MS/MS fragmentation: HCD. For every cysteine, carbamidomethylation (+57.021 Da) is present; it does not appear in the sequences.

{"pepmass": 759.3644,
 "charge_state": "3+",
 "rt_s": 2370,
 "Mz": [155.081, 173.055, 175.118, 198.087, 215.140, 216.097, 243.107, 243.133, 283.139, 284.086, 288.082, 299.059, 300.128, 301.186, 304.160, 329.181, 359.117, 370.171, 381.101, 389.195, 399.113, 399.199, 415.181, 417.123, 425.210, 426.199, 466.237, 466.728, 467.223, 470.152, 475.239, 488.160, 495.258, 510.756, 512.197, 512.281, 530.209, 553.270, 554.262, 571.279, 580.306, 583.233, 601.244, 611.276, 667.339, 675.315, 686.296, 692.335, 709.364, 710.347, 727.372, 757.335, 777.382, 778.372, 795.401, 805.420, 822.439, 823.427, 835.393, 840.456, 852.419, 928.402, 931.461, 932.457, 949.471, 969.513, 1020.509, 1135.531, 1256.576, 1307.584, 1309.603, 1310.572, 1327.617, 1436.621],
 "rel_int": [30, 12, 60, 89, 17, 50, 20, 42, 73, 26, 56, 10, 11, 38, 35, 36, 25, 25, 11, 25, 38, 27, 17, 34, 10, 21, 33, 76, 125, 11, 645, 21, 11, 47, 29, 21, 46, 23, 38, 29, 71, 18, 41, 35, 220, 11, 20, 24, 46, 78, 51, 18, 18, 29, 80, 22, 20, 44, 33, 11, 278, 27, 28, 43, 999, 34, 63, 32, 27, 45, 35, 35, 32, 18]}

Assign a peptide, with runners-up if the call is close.
GSALNQGVLEGDDAPGQSLYER [very high, 99%]

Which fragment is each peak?
155.08 (int PG); 173.06 (int GD); 175.12 (y1); 198.09 (b3-H2O); 215.14 (int LE-CO); 216.10 (b3); 243.11 (int NQ); 243.13 (int LE); 283.14 (int PGQ); 288.08 (int GDD); 300.13 (int NQG); 301.19 (a4); 304.16 (y2); 329.18 (b4); 359.12 (int GDDA); 370.17 (int PGQS); 389.20 (y6-H2O^2+); 399.20 (int NQGV); 415.18 (int LEGD); 417.12 (int EGDD); 425.21 (b5-H2O); 426.20 (b5-NH3); 466.24 (y8-H2O^2+); 466.73 (y8-NH3^2+); 467.22 (y3); 475.24 (y8^2+); 510.76 (y9^2+); 553.27 (b6-H2O); 554.26 (b6-NH3); 571.28 (b6); 580.31 (y4); 611.28 (b7-NH3); 667.34 (y5); 709.36 (b8-H2O); 710.35 (b8-NH3); 727.37 (b8); 777.38 (y6-H2O); 778.37 (y6-NH3); 795.40 (y6); 822.44 (b9-H2O); 823.43 (b9-NH3); 835.39 (y7-NH3); 840.46 (b9); 852.42 (y7); 931.46 (y8-H2O); 949.47 (y8); 1020.51 (y9); 1135.53 (y10); 1256.58 (b13); 1307.58 (y12); 1309.60 (b14-H2O); 1310.57 (b14-NH3); 1327.62 (b14); 1436.62 (y13)